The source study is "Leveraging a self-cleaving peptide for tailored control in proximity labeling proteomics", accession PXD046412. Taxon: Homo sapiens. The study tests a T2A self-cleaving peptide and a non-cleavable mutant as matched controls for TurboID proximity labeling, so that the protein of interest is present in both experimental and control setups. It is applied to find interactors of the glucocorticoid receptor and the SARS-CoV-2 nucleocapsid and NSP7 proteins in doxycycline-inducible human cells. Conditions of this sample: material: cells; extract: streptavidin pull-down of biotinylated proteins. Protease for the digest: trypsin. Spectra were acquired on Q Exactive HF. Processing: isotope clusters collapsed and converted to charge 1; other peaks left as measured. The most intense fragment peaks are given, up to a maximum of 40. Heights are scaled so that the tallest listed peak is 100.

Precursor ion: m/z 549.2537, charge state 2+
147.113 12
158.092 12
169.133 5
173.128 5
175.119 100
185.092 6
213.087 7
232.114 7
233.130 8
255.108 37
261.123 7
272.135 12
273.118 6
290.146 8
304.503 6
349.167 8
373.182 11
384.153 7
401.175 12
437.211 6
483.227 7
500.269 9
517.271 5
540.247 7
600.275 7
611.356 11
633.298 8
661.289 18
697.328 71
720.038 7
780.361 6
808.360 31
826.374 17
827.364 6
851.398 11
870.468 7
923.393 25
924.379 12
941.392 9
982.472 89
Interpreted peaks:
| m/z | ion |
|---|---|
| 175.119 | y1 +R |
| 290.146 | y2 +D |
| 437.211 | y3 +F |
| 600.275 | y4 +Y |
| 697.328 | y5 +P |
| 349.167 | y5²⁺ |
| 826.374 | y6 +E |
| 982.472 | y7 +R |
| 272.135 | b2 +DR |
| 401.175 | b3 +E |
| 661.289 | b5 +PY |
| 808.360 | b6 +F |
| 923.393 | b7 +D |
| 158.092 | y1-NH3 |
| 273.118 | y2-NH3 |
| 483.227 | y7-NH3²⁺ |
| 255.108 | b2-NH3 |
| 384.153 | b3-NH3 |
| 373.182 | a3 |
| 633.298 | a5 |
| 780.361 | a6 |
| 540.247 | precursor-H2O²⁺ |
| 261.123 | PY internal |
Top candidate: DREPYFDR
How sure: 99%
Other possibilities: -
Chemical formula: C48H68N14O16; Bond coverage: 7 of 7; Protein match: YLP motif-containing protein 1 (YLPM1, P49750); Location: 1691-1698; Organism: Homo sapiens